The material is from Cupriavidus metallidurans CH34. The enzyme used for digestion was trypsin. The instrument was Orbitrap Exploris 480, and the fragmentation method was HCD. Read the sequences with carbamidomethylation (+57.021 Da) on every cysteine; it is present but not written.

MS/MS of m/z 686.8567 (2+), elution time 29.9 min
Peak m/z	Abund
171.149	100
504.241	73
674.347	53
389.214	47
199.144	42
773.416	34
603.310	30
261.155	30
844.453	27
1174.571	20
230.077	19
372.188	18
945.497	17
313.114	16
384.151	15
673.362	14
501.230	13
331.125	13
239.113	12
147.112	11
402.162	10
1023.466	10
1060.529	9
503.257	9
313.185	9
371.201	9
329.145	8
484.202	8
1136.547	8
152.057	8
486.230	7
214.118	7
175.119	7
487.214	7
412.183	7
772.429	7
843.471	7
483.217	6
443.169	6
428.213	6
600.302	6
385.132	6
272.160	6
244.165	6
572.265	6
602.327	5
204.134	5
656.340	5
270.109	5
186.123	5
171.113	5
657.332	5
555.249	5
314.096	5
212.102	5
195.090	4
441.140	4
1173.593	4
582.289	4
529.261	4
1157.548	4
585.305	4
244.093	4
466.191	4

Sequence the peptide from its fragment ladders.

The precursor sits at m/z 686.8567 with charge 2+, so the neutral mass is 1371.699 Da.

y series from the C-terminal end, starting value H2O + H+ (19.018):
y1 147.112: +128.094 = K
y2 204.134: +57.022 = G
y3 261.155: +57.021 = G
y4 389.214: +128.059 = Q
y5 504.241: +115.027 = perhaps D
y6 603.310: +99.069 = V
y7 674.347: +71.037 = A
y8 773.416: +99.069 = V
y9 844.453: +71.037 = A
y10 945.497: +101.044 = T
y11 1060.529: +115.032 = D
y12 1174.571: +114.042 = N
Interval from the last y ion to the full peptide (MH+): 198.14 = perhaps V + V

b series (read from the N-terminus; start 1.007, a proton):
b2 199.144: +198.137 = perhaps V + V
b3 313.185: +114.041 = N
b4 428.213: +115.028 = D
b5 529.261: +101.048 = T
b6 600.302: +71.041 = A

These steps get as far as (198.137 Da)NDTAVAV(115.027 Da)QGGK, leaving the gaps open.

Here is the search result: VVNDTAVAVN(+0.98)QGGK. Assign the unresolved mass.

198.137 Da is VV, whose residues add up to 198.137.
115.027 Da is N(+0.98), whose residues add up to 115.027.
Calculated mass 1371.699 Da; observed 1371.699 Da.

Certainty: 0.98
Identified fragments:
- y1, 147.112
- y2, 204.134
- y3, 261.155
- y4, 389.214
- y5, 504.241
- y6, 603.310
- y7, 674.347
- y8, 773.416
- y9, 844.453
- y10, 945.497
- y11, 1060.529
- y12, 1174.571
- b2, 199.144
- b3, 313.185
- b4, 428.213
- b5, 529.261
- b6, 600.302
- y2-H2O, 186.123
- y4-H2O, 371.201
- y4-NH3, 372.188
- y5-NH3, 487.214
- y12-NH3, 1157.548
- b6-H2O, 582.289
- a2, 171.149
- int. AV, 171.113
- int. VN, 214.118
- int. ND, 230.077
- int. N(+0.98)Q, 244.093
- int. TAV, 272.160
- int. NDT-H2O, 313.114
- int. VND, 329.145
- int. NDT, 331.125
- int. NDTA, 402.162